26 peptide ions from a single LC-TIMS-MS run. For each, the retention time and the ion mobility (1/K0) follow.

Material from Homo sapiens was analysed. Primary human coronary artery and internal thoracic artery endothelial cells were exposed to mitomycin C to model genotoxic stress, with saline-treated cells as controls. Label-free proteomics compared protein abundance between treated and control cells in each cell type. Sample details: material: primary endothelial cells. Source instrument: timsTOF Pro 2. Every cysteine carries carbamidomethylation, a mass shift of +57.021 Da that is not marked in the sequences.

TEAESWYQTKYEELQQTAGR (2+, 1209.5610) RT 32.5 min; 1/K0 = 1.255
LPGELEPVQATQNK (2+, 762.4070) RT 23.8 min; 1/K0 = 1.027
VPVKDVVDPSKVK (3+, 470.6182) RT 15.7 min; 1/K0 = 0.795
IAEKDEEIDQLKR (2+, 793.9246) RT 12.4 min; 1/K0 = 1.056
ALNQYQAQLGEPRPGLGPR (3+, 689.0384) RT 26.2 min; 1/K0 = 0.907
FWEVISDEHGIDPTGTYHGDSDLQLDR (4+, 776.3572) RT 45.4 min; 1/K0 = 1.028
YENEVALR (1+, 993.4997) RT 17.1 min; 1/K0 = 1.194
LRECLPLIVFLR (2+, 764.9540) RT 58.0 min; 1/K0 = 1.052
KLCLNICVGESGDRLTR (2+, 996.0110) RT 30.6 min; 1/K0 = 1.183
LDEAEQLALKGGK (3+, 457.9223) RT 17.7 min; 1/K0 = 0.776
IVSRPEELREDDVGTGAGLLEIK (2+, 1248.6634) RT 36.7 min; 1/K0 = 1.346
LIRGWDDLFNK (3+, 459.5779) RT 42.6 min; 1/K0 = 0.734
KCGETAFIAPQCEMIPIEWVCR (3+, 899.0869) RT 55.9 min; 1/K0 = 0.970
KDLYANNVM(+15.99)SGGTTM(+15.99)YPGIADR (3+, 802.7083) RT 22.5 min; 1/K0 = 0.940
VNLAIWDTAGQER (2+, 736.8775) RT 40.1 min; 1/K0 = 1.019
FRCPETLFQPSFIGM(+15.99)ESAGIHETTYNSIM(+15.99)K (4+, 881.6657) RT 47.2 min; 1/K0 = 1.077
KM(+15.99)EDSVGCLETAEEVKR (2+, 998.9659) RT 15.2 min; 1/K0 = 1.157
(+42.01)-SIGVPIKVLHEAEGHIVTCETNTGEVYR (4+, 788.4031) RT 51.8 min; 1/K0 = 1.030
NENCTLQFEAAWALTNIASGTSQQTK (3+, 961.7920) RT 58.7 min; 1/K0 = 1.150
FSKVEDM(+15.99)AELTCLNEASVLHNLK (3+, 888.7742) RT 41.2 min; 1/K0 = 1.131
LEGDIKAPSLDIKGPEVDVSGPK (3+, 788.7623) RT 37.6 min; 1/K0 = 0.965
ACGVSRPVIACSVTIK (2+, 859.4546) RT 25.0 min; 1/K0 = 1.108
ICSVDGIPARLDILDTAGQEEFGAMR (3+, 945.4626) RT 55.5 min; 1/K0 = 1.040
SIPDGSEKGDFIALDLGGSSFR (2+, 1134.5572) RT 49.1 min; 1/K0 = 1.261
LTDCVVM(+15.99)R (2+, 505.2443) RT 11.8 min; 1/K0 = 0.855
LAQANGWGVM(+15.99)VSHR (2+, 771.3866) RT 19.5 min; 1/K0 = 1.109